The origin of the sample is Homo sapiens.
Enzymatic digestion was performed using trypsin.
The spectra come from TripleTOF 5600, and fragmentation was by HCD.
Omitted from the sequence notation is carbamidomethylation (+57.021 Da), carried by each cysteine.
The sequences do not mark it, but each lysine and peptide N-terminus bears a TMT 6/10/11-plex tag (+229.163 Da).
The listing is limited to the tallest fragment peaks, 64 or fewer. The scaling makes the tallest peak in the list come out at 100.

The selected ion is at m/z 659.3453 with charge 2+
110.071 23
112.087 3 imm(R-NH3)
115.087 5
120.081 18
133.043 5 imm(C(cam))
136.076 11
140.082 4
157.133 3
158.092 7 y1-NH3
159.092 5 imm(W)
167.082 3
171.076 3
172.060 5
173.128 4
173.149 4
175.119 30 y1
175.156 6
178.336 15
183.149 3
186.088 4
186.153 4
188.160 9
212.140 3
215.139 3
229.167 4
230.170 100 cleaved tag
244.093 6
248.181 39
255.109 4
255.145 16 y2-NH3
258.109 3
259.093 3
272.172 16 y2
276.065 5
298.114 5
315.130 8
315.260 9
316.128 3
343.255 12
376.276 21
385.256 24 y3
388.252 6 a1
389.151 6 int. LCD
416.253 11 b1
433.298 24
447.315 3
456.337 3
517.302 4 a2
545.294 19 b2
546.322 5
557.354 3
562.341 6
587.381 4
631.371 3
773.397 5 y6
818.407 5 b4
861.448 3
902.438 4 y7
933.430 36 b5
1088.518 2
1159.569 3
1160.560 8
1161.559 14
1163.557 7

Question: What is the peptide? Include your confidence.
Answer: {"WELCDIPR": 0.99}

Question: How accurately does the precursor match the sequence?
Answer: With a calculated m/z of 659.3448, the error comes to +0.8 ppm.